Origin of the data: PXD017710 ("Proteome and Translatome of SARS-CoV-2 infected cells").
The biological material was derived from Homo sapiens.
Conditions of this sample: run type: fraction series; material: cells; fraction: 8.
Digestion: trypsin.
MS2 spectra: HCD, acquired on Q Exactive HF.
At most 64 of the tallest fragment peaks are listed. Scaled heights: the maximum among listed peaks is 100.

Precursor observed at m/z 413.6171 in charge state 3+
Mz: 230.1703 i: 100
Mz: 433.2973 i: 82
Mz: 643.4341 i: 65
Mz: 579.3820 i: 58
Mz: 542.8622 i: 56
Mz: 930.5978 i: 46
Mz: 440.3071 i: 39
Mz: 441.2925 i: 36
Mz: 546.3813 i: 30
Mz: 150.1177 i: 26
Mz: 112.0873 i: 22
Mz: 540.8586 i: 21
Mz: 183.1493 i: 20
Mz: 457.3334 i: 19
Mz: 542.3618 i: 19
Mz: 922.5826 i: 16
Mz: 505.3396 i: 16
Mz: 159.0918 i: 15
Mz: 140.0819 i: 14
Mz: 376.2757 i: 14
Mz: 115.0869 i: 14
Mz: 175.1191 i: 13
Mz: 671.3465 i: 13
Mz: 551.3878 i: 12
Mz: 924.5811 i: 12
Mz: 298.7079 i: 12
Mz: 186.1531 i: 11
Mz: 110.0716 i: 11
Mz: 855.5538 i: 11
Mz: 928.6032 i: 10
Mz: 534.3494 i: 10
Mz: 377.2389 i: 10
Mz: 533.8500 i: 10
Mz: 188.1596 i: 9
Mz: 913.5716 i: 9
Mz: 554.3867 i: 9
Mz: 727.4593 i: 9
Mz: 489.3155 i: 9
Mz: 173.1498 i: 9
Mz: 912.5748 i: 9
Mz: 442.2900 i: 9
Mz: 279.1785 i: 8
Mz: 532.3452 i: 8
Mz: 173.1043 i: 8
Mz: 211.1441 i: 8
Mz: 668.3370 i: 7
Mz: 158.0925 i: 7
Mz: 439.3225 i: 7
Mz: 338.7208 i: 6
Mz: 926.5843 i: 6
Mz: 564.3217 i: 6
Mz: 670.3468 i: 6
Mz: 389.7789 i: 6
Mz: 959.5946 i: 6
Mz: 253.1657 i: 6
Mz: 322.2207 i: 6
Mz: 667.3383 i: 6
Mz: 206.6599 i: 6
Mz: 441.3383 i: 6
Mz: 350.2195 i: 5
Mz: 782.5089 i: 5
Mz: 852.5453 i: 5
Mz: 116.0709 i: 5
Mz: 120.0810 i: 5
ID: [TMT6plex]-PLRPLGK[TMT6plex]
Certainty: moderate
Peaks accounted for: 230.1703 = whole tag | 433.2973 = y2 | 643.4341 = y4 | 579.3820 = b3-NH3 | 440.3071 = b2 | 546.3813 = y3 | 112.0873 = immonium R-NH3 | 376.2757 = y1 | 298.7079 = b3 2+ | 338.7208 = b4-NH3 2+ | 322.2207 = y4 2+ | 782.5089 = y5-NH3